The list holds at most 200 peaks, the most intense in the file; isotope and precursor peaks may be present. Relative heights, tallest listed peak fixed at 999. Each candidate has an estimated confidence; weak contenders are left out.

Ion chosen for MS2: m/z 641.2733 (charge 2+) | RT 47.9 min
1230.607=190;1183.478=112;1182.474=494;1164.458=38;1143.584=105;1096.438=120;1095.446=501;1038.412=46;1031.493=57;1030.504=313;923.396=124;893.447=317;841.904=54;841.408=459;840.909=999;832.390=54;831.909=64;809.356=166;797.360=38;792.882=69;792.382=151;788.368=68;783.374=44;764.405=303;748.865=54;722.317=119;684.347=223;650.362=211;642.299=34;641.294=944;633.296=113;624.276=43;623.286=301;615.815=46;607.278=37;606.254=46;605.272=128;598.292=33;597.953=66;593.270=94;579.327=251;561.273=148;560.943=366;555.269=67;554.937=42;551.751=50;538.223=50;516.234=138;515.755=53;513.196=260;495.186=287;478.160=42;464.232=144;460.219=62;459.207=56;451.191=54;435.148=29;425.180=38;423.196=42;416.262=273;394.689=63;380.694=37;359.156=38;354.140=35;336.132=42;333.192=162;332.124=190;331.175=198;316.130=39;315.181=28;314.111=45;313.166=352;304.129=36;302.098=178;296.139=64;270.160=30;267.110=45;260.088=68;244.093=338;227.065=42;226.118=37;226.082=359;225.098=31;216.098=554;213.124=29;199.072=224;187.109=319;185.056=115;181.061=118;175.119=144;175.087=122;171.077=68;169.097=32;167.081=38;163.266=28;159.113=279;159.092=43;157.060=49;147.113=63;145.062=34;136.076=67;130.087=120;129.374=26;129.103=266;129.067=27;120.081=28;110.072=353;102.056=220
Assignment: VSGDNSEEMWK
Confidence in the match: 0.99
Formula: C53H80N14O21S; Error: -1.8 ppm; Share of listed intensity explained: 22%; Cleavages seen: 10 of 10; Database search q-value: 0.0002; Source protein: Sulfate adenylyltransferase subunit (AN1_LOCUS22814, A0A654G2Q8); Precursor neutral mass: 1280.532 Da
Peak identities:
102.056	Imm-E
129.103	y1-H2O
130.087	y1-NH3
147.113	y1
159.092	Imm-W
159.113	a2
169.097	b2-H2O
187.109	b2
226.118	b3-H2O
260.088	int(SGD)
315.181	y2-H2O
333.192	y2
359.156	b4
464.232	y3
593.270	y4
722.317	y5
809.356	y6
923.396	y7
1038.412	y8
1095.446	y9
1164.458	y10-H2O
1182.474	y10
1183.478	y10 isotope

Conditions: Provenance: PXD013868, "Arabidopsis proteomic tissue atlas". Derived from Arabidopsis thaliana. The enzyme used for digestion was trypsin. Data were collected with HCD fragmentation on Q Exactive HF.